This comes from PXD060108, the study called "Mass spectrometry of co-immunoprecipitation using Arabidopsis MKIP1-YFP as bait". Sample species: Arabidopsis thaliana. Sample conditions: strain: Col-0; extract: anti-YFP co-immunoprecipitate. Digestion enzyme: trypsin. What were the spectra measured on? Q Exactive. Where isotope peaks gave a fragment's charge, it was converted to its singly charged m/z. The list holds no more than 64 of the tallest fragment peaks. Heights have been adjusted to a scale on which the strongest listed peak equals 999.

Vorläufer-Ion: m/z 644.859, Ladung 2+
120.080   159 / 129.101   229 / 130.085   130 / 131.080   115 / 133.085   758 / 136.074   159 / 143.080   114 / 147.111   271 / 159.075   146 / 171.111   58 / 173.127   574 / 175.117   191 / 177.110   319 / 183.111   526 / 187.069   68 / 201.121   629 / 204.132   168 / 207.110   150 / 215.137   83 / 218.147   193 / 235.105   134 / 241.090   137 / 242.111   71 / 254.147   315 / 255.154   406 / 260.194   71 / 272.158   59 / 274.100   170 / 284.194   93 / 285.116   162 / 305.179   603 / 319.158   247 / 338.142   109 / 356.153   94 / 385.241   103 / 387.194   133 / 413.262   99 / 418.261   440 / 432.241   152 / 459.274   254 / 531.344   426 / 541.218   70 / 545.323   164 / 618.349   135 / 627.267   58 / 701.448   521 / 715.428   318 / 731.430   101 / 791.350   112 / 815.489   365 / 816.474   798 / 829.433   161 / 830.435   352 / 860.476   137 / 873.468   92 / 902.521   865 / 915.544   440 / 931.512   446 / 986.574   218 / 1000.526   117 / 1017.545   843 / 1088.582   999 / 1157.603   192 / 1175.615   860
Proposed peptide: LSADSNGLLLSAK, very strong, 99%
Matched intensity: 56%
Bonds covered: 11 of 12
Neutral mass: 1287.703 Da
Identified fragments:
120.080   159 (none) / 129.101   229 (y1-H2O) / 130.085   130 (y1-NH3) / 131.080   115 (SA-CO internal) / 133.085   758 (none) / 136.074   159 (none) / 143.080   114 (none) / 147.111   271 (y1) / 159.075   146 (SA internal) / 171.111   58 (GL internal) / 173.127   574 (a2) / 175.117   191 (none) / 177.110   319 (none) / 183.111   526 (b2-H2O) / 187.069   68 (AD internal) / 201.121   629 (b2) / 204.132   168 (none) / 207.110   150 (none) / 215.137   83 (none) / 218.147   193 (y2) / 235.105   134 (none) / 241.090   137 (none) / 242.111   71 (none) / 254.147   315 (b3-H2O) / 255.154   406 (none) / 260.194   71 (none) / 272.158   59 (b3) / 274.100   170 (SAD internal) / 284.194   93 (GLL internal) / 285.116   162 (none) / 305.179   603 (y3) / 319.158   247 (none) / 338.142   109 (none) / 356.153   94 (none) / 385.241   103 (LLSA internal) / 387.194   133 (none) / 413.262   99 (none) / 418.261   440 (y4) / 432.241   152 (none) / 459.274   254 (none) / 531.344   426 (y5) / 541.218   70 (none) / 545.323   164 (none) / 618.349   135 (none) / 627.267   58 (b7-H2O) / 701.448   521 (y7) / 715.428   318 (none) / 731.430   101 (none) / 791.350   112 (none) / 815.489   365 (y8) / 816.474   798 (none) / 829.433   161 (none) / 830.435   352 (none) / 860.476   137 (none) / 873.468   92 (none) / 902.521   865 (y9) / 915.544   440 (none) / 931.512   446 (none) / 986.574   218 (none) / 1000.526   117 (y10-NH3) / 1017.545   843 (y10) / 1088.582   999 (y11) / 1157.603   192 (y12-H2O) / 1175.615   860 (y12)